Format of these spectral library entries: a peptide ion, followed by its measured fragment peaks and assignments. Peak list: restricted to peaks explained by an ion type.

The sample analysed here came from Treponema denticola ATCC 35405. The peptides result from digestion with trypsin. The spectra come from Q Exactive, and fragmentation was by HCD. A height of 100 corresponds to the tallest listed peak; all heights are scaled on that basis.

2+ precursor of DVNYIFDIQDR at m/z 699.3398
120.081	32	imm F
136.076	20	imm Y
158.093	7	y1-NH3
175.119	51	y1
187.108	100	a2
201.124	8	internal DI-CO
214.119	5	internal VN
215.103	50	b2
229.119	3	internal DI
235.108	4	internal FD-CO
242.150	5	internal IQ
244.092	4	internal QD
249.160	7	internal YI-CO
250.119	38	internal NY-CO
261.161	3	internal IF
263.103	6	internal FD
273.119	5	y2-NH3
277.155	3	internal YI
278.114	14	internal NY
290.146	6	y2
311.136	4	b3-H2O
329.146	52	b3
357.178	3	internal DIQ
376.187	14	internal IFD
391.198	7	internal NYI
401.178	10	y3-NH3
418.204	9	y3
464.214	6	a4
492.210	9	b4
514.263	4	y4-NH3
531.289	67	y4
629.292	4	y5-NH3
646.317	19	y5
776.358	4	y6-NH3
793.384	66	y6
906.468	40	y7
1069.530	14	y8
1166.549	4	y9-NH3
1183.582	7	y9
Estimated confidence: 99%